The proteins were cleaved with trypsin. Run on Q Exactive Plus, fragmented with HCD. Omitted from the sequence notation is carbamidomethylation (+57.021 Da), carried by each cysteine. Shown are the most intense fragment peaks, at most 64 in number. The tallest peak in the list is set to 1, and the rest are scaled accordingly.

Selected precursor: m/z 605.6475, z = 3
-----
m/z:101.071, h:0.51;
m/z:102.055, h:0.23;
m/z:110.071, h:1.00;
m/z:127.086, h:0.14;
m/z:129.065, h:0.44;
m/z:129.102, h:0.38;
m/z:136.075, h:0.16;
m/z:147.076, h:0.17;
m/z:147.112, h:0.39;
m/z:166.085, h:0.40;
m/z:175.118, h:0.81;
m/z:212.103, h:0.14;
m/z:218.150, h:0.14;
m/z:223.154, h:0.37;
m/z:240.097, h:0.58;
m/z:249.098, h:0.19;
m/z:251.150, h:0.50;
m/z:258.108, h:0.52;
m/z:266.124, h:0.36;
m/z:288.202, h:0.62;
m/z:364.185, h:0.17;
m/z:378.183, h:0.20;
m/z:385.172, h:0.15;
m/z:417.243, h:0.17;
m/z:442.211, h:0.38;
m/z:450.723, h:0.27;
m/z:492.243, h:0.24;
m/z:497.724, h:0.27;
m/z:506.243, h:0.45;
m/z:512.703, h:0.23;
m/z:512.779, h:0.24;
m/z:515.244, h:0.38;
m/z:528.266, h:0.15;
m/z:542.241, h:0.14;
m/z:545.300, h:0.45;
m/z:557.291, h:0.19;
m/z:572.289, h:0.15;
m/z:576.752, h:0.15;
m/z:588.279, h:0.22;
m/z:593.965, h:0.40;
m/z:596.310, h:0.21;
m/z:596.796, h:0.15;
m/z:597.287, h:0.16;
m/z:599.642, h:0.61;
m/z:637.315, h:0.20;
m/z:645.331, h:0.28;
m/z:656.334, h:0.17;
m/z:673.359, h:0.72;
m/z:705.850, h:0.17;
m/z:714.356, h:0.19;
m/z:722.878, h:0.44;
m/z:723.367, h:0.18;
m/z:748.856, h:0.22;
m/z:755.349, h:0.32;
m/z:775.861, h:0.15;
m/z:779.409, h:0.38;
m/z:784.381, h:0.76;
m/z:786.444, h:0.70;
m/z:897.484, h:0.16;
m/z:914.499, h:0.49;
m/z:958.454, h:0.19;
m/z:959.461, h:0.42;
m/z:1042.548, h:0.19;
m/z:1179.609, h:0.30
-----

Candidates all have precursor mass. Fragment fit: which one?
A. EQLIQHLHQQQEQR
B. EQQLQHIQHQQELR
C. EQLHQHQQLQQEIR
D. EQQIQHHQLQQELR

Answer: C
Totals of matched b and y ions: 4 for A, 7 for B, 13 for C and 10 for D.

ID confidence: confident, 99%
Marked peaks:
175.118,y1+
288.202,y2+
417.243,y3+
545.300,y4+
673.359,y5+
786.444,y6+
914.499,y7+
1042.548,y8+
1179.609,y9+
722.878,y11++
779.409,y12++
258.108,b2+
515.244,b8++
528.266,y4-NH3+
656.334,y5-NH3+
897.484,y7-NH3+
512.779,y8-H2O++
645.331,y10-H2O++
714.356,y11-NH3++
240.097,b2-H2O+
755.349,b6-H2O+
378.183,b6-H2O++
442.211,b7-H2O++
506.243,b8-H2O++
102.055,a1+
599.642,parent-H2O+++
223.154,int. LH-CO
251.150,int. LH
266.124,int. HQ
101.071,immonium Q
110.071,immonium H